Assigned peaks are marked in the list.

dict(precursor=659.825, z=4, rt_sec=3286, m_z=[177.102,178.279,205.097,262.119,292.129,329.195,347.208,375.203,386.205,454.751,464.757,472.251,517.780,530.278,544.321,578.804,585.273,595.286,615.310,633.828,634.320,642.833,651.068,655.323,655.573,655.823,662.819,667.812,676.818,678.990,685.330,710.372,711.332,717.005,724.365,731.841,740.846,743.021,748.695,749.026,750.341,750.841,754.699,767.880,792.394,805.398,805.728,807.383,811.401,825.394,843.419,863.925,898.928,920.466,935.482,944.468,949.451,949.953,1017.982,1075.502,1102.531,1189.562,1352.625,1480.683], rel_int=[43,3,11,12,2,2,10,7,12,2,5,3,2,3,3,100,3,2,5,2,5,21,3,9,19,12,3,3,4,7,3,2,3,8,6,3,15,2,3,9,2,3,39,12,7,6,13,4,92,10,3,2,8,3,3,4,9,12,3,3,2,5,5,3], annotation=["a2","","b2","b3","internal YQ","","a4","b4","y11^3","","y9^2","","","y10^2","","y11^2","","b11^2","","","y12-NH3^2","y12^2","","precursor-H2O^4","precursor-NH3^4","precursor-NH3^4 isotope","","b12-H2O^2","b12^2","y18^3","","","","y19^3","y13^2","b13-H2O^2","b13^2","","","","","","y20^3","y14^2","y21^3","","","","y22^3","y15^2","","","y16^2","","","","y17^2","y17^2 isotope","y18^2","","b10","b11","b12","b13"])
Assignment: GFGILNHTFDSYQPMQAGQVGGRR
Est. probability: 99%
Monoisotopic mass: 2635.2714 Da
Explained intensity: 84%
Protein match: Large ribosomal subunit assembly factor BipA (bipA, O07631)
Observed mass: 2635.271 Da
Residues the ladder does not order: G1-F2, Q16-R24

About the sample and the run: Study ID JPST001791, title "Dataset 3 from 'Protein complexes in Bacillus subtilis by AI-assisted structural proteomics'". The sample originates from Bacillus subtilis subsp. subtilis str. 168. Sample conditions: strain: 168; material: cells, soluble proteome; treatment: in-cell crosslinking with DSSO; extract: crosslinked peptides enriched by cation exchange and size exclusion chromatography. Protease for the digest: trypsin. The experiment used Orbitrap Fusion Lumos as its mass spectrometer.